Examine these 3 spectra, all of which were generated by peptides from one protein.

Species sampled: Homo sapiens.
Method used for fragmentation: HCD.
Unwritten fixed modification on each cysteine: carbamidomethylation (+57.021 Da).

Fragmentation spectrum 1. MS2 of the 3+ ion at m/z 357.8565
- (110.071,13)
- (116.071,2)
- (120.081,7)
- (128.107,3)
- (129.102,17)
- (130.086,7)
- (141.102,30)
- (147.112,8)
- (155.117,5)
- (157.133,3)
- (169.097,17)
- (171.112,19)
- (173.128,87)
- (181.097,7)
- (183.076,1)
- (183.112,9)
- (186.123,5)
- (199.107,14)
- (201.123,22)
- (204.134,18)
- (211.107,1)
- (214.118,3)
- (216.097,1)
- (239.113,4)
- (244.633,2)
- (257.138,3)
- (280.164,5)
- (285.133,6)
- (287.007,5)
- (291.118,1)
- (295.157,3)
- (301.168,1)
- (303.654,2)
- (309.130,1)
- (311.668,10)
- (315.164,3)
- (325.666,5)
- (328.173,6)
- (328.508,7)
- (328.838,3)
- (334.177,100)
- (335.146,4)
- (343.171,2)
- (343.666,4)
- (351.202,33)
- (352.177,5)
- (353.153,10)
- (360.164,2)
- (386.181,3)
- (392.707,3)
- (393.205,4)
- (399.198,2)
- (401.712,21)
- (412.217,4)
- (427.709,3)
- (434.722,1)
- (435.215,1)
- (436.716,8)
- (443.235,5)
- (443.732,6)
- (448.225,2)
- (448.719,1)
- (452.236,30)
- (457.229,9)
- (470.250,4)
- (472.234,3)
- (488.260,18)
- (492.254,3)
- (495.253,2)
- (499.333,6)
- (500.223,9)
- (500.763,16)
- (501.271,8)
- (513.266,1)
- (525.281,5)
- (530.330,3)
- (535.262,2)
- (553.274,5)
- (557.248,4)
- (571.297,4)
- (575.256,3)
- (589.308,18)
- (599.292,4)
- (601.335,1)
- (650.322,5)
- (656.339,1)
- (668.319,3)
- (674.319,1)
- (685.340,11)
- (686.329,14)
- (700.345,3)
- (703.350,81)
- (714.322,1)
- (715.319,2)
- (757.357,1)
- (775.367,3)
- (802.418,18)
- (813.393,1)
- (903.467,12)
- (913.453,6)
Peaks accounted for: 147.112 is y(1), 204.134 is y(2), 351.202 is y(3), 488.260 is y(4), 244.633 is y(4)^2+, 589.308 is y(5), 295.157 is y(5)^2+, 703.350 is y(6), 352.177 is y(6)^2+, 802.418 is y(7), 401.712 is y(7)^2+, 903.467 is y(8), 452.236 is y(8)^2+, 500.763 is y(9)^2+, 169.097 is b(2), 434.722 is b(8)^2+, 129.102 is y(1)-H2O, 130.086 is y(1)-NH3, 186.123 is y(2)-H2O, 334.177 is y(3)-NH3, 470.250 is y(4)-H2O, 571.297 is y(5)-H2O, 685.340 is y(6)-H2O, 686.329 is y(6)-NH3, 343.171 is y(6)-H2O^2+, 343.666 is y(6)-NH3^2+, 392.707 is y(7)-H2O^2+, 443.235 is y(8)-H2O^2+, 492.254 is y(9)-NH3^2+, 141.102 is a(2), 171.112 is internal PT-CO, 173.128 is internal TV-CO, 181.097 is internal PT-H2O, 183.112 is internal TV-H2O, 199.107 is internal PT, 201.123 is internal TV, 214.118 is internal VN, 216.097 is internal NT, 239.113 is internal TH, 257.138 is internal HF-CO, 285.133 is internal HF, 315.164 is internal TVN, 335.146 is internal NTH-H2O, 353.153 is internal NTH, 386.181 is internal THF, 412.217 is internal PTVN, 500.223 is internal NTHF, 513.266 is internal PTVNT, 650.322 is internal PTVNTH, 110.071 is immonium H, 120.081 is immonium F
Match: APTVNTHFGK (99%)

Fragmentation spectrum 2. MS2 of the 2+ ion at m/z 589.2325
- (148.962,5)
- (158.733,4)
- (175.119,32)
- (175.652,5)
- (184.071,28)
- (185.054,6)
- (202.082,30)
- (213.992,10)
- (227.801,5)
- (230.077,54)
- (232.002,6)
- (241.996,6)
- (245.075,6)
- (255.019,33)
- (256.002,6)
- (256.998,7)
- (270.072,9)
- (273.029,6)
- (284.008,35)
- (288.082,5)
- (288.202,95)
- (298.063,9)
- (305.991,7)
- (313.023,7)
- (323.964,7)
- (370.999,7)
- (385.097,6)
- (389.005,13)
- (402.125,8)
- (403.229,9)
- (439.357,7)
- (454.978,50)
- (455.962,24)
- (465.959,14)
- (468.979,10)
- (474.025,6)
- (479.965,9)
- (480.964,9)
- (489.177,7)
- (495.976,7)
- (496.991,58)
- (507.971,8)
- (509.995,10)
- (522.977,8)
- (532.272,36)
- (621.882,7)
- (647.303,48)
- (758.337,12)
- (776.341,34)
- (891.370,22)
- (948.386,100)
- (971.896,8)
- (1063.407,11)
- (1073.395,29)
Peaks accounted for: 175.119 is y(1), 288.202 is y(2), 403.229 is y(3), 532.272 is y(4), 647.303 is y(5), 776.341 is y(6), 891.370 is y(7), 948.386 is y(8), 1063.407 is y(9), 230.077 is b(2), 402.125 is b(4), 758.337 is y(6)-H2O, 270.072 is b(3)-NH3, 385.097 is b(4)-NH3, 202.082 is a(2), 245.075 is internal DE, 288.082 is internal DGD
Match: NDGDEDEDIR (99%)

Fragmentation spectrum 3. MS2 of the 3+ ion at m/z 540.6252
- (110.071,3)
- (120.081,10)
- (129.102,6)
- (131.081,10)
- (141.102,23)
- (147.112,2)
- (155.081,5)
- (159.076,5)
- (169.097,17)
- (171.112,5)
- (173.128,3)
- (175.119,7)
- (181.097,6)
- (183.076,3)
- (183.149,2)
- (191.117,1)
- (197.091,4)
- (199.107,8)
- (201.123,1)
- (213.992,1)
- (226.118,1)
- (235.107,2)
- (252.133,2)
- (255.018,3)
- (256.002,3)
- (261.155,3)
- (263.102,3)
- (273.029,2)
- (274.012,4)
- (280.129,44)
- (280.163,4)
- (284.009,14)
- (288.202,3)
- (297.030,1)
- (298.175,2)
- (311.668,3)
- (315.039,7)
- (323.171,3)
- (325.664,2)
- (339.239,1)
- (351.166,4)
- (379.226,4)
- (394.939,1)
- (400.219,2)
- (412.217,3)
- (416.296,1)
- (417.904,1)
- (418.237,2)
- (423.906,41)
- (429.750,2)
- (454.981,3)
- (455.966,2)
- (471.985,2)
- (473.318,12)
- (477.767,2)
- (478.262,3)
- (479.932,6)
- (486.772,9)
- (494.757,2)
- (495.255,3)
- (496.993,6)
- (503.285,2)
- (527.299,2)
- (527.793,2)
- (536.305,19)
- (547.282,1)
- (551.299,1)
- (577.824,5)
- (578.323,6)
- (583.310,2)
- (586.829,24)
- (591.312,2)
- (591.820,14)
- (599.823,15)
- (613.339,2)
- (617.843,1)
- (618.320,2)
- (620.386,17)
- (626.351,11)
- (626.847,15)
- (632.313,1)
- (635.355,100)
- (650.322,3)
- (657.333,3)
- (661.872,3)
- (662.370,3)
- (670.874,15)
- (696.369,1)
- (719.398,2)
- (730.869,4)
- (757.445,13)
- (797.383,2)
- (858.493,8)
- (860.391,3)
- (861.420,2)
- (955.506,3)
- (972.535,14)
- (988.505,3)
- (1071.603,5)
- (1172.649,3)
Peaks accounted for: 175.119 is y(1), 288.202 is y(2), 416.296 is y(3), 473.318 is y(4), 620.386 is y(5), 757.445 is y(6), 379.226 is y(6)^2+, 858.493 is y(7), 429.750 is y(7)^2+, 972.535 is y(8), 486.772 is y(8)^2+, 1071.603 is y(9), 536.305 is y(9)^2+, 1172.649 is y(10), 586.829 is y(10)^2+, 635.355 is y(11)^2+, 670.874 is y(12)^2+, 719.398 is y(13)^2+, 479.932 is y(13)^3+, 183.076 is b(2), 280.129 is b(3), 351.166 is b(4), 955.506 is y(8)-NH3, 477.767 is y(8)-H2O^2+, 478.262 is y(8)-NH3^2+, 527.299 is y(9)-H2O^2+, 527.793 is y(9)-NH3^2+, 577.824 is y(10)-H2O^2+, 626.351 is y(11)-H2O^2+, 626.847 is y(11)-NH3^2+, 661.872 is y(12)-H2O^2+, 263.102 is b(3)-NH3, 155.081 is a(2), 252.133 is a(3), 323.171 is a(4), 141.102 is internal AP-CO, 169.097 is internal AP, 171.112 is internal PT-CO, 173.128 is internal TV-CO, 181.097 is internal PT-H2O, 199.107 is internal PT, 201.123 is internal TV, 280.163 is internal PTV-H2O, 298.175 is internal PTV, 412.217 is internal PTVN, 650.322 is internal PTVNTH, 110.071 is immonium H, 120.081 is immonium F, 578.323 is y(10)-H2O^2+ isotope, 662.370 is y(12)-H2O^2+ isotope
Match: [Gln->pyro-Glu]-QAPAPTVNTHFGKLR (99%)

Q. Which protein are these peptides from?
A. Neuroligin-3 (NLGN3, Q9NZ94).

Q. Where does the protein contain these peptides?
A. QAPAPTVNTHFGKLR (38-52), APTVNTHFGK (41-50), NDGDEDEDIR (186-195).

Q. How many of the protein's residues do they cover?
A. The sequence coverage is 25 of 848 residues, equal to 3%.